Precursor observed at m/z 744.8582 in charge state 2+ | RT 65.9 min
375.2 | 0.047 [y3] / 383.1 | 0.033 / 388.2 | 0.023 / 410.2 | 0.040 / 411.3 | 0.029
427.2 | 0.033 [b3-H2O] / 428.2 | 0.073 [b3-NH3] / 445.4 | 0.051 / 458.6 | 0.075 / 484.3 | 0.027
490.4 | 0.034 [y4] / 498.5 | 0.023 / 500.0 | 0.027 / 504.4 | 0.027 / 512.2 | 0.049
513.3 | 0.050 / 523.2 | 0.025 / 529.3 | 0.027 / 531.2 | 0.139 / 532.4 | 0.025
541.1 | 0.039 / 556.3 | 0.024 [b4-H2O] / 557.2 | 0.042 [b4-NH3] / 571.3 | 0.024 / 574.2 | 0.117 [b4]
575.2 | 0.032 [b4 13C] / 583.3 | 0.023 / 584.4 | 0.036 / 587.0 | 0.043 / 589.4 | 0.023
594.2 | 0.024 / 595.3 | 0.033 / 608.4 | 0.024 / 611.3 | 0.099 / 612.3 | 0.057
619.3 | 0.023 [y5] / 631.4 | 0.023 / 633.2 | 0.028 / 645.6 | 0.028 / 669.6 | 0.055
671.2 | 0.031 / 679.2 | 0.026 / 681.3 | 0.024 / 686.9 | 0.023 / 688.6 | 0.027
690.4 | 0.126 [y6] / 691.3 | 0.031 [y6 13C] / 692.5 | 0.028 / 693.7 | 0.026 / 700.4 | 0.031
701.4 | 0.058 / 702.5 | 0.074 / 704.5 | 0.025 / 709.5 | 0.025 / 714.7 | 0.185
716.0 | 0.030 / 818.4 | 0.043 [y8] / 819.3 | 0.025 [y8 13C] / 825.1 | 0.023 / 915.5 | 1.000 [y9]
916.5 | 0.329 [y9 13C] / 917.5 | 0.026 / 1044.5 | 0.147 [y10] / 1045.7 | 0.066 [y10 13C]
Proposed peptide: WSK(carb)EPGAAEDSIR - more likely than not / (carb)-WSKEPGAAEDSIR - less likely

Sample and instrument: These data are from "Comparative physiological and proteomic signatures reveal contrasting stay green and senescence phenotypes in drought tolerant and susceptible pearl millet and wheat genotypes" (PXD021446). Organisms in this study: Triticum aestivum and [Pennisetum] glaucum subsp. monodii. Comparative physiological and proteomic study of drought stress responses in drought-tolerant and susceptible genotypes of pearl millet (843-22B, ICTP8203) and wheat (White Fife, TRI 5630). Roots, leaves and seeds were collected from well-watered control and drought-stressed plants with four biological replicates per condition to define stay-green and senescence proteome signatures. Experimental condition: extract: total protein, SDS-PAGE pre-fractionated, in-gel tryptic digest. Protein cleavage by trypsin. Setup: LTQ Orbitrap Elite, CID. Expect fragment mass errors of up to 0.5 m/z.